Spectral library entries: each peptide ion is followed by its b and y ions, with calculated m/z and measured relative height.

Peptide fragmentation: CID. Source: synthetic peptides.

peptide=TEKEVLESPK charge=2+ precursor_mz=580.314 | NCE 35
231.098 13 b2
244.166 15 y2
294.155 2 b5^2+
331.198 40 y3
359.193 8 b3
458.735 2 b8^2+
460.240 17 y4
465.269 100 y8^2+
488.235 29 b4
507.261 6 b9^2+
529.790 13 y9^2+
573.324 42 y5
587.304 6 b5
672.393 56 y6
700.388 13 b6
801.435 94 y7
829.430 27 b7
916.462 13 b8
929.530 58 y8
1013.515 4 b9

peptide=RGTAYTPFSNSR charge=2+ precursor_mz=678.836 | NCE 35
214.130 3 b2
262.151 7 y2
354.177 3 y6^2+
376.194 13 y3
386.215 7 b4
447.727 7 b8^2+
463.226 3 y4
491.243 10 b9^2+
521.751 10 y9^2+
549.278 30 b5
591.781 7 b11^2+
600.786 7 y11^2+
610.294 33 y5
650.326 100 b6
707.347 60 y6
747.378 23 b7
808.395 30 y7
894.447 43 b8
971.458 23 y8
981.479 80 b9
1042.495 13 y9
1095.522 23 b10
1143.543 17 y10
1182.554 27 b11
1200.564 83 y11

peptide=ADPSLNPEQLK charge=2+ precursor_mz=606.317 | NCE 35
371.156 1 b4
484.240 7 b5
513.285 100 y9^2+
570.798 2 y10^2+
598.283 10 b6
614.351 12 y5
728.394 17 y6
841.478 3 y7
928.510 2 y8
952.437 1 b9
1025.563 3 y9
1065.521 2 b10

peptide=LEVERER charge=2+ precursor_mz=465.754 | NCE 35
175.119 45 y1
243.134 25 b2
295.156 2 y4^2+
304.162 9 y2
314.177 2 b5^2+
342.202 4 b3
344.690 100 y5^2+
409.212 11 y6^2+
460.263 6 y3
589.305 5 y4
627.346 7 b5
688.374 10 y5
756.389 57 b6
817.416 2 y6

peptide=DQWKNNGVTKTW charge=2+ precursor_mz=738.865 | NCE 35
244.093 8 b2
306.145 18 y2
403.214 3 y7^2+
422.191 3 b7^2+
430.172 15 b3
434.240 11 y3
460.235 3 y8^2+
471.725 4 b8^2+
522.249 5 b9^2+
524.283 5 y9^2+
535.287 24 y4
558.267 9 b4
586.296 8 b10^2+
617.322 38 y10^2+
634.356 12 y5
636.820 66 b11^2+
672.310 84 b5
681.352 100 y11^2+
691.377 16 y6
786.353 16 b6
805.420 8 y7
843.374 14 b7
919.463 23 y8
942.443 19 b8
1043.490 12 b9
1047.558 22 y9
1171.585 24 b10
1233.637 9 y10
1272.633 3 b11

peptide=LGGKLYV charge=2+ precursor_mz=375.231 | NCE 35
118.086 12 y1
171.113 23 b2
281.150 8 y2
316.692 13 b6^2+
356.229 4 b4
394.234 2 y3
469.313 6 b5
522.329 11 y4
579.350 62 y5
632.377 64 b6
636.372 100 y6

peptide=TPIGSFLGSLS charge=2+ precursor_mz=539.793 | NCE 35
219.134 29 y2
312.192 14 b3
363.187 21 y4
456.245 36 b5
476.271 21 y5
603.314 21 b6
623.340 36 y6
716.398 36 b7
767.393 21 y8
773.419 14 b8
860.451 100 b9
973.535 86 b10

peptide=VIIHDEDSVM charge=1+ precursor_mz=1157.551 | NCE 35
463.303 10 b4
578.330 11 b5
707.372 13 b6
822.399 48 b7
832.314 28 y7
909.431 33 b8
945.398 20 y8
1008.500 100 b9